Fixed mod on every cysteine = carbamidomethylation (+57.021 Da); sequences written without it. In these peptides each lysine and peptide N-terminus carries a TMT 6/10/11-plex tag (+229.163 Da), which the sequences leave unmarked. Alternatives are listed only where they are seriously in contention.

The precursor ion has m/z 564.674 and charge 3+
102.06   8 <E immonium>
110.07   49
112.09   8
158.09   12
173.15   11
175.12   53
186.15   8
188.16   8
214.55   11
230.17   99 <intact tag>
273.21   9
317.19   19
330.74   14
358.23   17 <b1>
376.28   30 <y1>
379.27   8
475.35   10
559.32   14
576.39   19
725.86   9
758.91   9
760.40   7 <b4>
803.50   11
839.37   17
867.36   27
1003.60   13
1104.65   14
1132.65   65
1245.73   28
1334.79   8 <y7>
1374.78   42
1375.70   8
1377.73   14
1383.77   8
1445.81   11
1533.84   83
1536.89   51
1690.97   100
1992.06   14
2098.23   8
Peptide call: QLCEAKQK
Probability: 0.90
PTMs: only the fixed ones; Formula: C65[13C]12H133N16[15N]3O20S; Bond coverage: 3 of 7; Protein match: TBC1 domain family member 4 (TBC1D4, O60343); Location: 520-527; Taxon: Homo sapiens; Neutral mass: 1691.000 Da

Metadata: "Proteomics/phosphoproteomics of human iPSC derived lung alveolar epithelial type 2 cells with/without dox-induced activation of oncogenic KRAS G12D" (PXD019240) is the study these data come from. Sample origin: Homo sapiens. Experimental condition: strain: iPSC line with NKX2-1 GFP and SFTPC tdTomato reporters; material: iPSC-derived alveolar epithelial type 2 cells; genotype: doxycycline-inducible KRAS G12D in AAVS1; extract: whole proteome; tmt mix: doxycycline vs vehicle. The digest was prepared with trypsin. The peptides were measured on Q Exactive HF-X. The software merged each recognised isotope cluster into one peak at charge 1.